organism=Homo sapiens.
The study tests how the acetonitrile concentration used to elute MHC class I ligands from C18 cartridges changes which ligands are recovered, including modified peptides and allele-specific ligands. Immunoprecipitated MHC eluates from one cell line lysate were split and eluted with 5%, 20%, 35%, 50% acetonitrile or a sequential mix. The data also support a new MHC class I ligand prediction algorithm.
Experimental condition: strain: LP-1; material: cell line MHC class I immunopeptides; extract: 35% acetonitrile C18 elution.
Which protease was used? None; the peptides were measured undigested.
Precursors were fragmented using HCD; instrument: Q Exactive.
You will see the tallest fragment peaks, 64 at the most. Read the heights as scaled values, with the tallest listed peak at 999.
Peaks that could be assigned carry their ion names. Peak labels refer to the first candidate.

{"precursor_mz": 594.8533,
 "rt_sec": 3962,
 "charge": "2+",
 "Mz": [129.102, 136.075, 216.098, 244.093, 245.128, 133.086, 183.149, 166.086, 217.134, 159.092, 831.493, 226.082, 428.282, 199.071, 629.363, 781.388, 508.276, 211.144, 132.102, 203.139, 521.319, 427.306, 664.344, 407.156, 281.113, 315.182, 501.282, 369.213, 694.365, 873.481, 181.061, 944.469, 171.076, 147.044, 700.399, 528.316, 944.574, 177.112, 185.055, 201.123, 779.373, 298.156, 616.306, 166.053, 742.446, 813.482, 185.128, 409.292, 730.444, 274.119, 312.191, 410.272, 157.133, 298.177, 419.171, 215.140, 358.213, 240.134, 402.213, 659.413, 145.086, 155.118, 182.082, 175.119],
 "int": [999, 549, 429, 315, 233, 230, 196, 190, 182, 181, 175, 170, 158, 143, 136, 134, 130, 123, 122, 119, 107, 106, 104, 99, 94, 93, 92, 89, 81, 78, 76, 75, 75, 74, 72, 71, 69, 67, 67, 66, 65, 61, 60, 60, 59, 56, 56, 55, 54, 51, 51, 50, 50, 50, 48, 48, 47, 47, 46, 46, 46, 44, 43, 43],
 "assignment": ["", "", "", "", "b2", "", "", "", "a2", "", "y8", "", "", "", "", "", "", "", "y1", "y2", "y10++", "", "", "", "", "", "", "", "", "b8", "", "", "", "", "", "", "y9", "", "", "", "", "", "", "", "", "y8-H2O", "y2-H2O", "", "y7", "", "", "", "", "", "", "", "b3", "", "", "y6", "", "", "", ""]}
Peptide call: FPITASQKIAL, almost certain
Calculated monoisotopic mass: 1187.6914 Da
Cleavages seen: 8 of 10
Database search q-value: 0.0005
Taxon: Homo sapiens